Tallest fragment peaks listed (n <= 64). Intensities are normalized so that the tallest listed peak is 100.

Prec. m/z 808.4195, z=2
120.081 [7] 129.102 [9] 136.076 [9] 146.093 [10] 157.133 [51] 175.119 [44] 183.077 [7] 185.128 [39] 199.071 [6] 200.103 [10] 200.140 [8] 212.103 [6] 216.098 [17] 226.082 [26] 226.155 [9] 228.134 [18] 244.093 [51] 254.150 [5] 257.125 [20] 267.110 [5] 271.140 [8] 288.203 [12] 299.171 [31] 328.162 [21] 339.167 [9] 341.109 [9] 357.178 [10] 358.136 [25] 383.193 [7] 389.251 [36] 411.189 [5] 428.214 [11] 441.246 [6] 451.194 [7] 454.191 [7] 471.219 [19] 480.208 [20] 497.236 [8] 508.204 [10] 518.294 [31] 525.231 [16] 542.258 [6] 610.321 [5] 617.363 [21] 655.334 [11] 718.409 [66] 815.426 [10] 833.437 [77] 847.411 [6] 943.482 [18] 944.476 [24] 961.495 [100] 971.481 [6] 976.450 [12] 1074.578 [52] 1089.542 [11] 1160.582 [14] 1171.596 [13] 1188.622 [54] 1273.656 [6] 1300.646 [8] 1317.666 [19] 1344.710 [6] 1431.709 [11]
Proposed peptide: ALNENLQDTVETIR 0.99
Mods: none; Error: +1.9 ppm; Bond coverage: 12 of 13; Taxon: Mus musculus
Fragment ions:
ion	m/z
a2+	157.133
y1+	175.119
b2+	185.128
internal LN-CO	200.140
internal NE-CO	216.098
internal NE-H2O	226.082
internal LN	228.134
internal NE	244.093
y2+	288.203
b3+	299.171
internal LNE-H2O	339.167
internal LNE	357.178
internal NEN	358.136
y3+	389.251
b4-NH3+	411.189
b4+	428.214
internal LNEN	471.219
y4+	518.294
b5-NH3+	525.231
b5+	542.258
y5+	617.363
b6+	655.334
y6+	718.409
y7-H2O+	815.426
y7+	833.437
y8-H2O+	943.482
y8-NH3+	944.476
y8+	961.495
y9+	1074.578
y10-NH3+	1171.596
y10+	1188.622
y11-NH3+	1300.646
y11+	1317.666
y12+	1431.709

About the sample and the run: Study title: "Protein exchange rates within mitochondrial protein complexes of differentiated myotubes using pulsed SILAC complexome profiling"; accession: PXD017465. Origin (species): Mus musculus. Experimental condition: strain: C2C12; material: differentiated myotubes, mitochondrial fraction; treatment: pulsed SILAC heavy arginine and lysine; time: 7 hours labelling. Protein digestion was performed with trypsin. The peptide ions were fragmented by HCD; the mass spectrometer was Q Exactive.